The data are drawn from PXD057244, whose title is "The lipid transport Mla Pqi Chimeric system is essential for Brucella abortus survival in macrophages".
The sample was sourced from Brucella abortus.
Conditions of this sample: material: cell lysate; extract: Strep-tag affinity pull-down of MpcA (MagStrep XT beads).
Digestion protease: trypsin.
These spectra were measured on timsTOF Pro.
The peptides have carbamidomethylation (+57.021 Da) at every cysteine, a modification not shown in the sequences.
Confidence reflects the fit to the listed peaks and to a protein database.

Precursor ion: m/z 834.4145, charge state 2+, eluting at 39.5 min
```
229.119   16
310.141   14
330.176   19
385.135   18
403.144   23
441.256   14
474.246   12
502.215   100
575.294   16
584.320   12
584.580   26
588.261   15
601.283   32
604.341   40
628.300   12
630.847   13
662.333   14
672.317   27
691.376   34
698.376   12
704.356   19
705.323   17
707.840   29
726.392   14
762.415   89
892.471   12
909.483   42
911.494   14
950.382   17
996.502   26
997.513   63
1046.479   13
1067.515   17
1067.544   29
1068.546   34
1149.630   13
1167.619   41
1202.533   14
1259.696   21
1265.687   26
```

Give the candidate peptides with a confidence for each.
DGTEVVASFASSSALAR - 99%

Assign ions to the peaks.
229.119 (int(EV)), 385.135 (b4-18), 403.144 (b4), 502.215 (b5), 575.294 (y12-17^2), 601.283 (b6), 604.341 (y6), 672.317 (b7), 691.376 (y7), 762.415 (y8), 909.483 (y9), 996.502 (y10), 1046.479 (b11-18), 1067.544 (y11), 1068.546 (y11 iso1), 1265.687 (y13)

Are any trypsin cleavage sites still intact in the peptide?
None were missed.

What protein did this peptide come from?
ModeA, molybdenum ABC transporter, periplasmic molybdenum-binding protein (modA, Q579Z5), residues 49 to 65.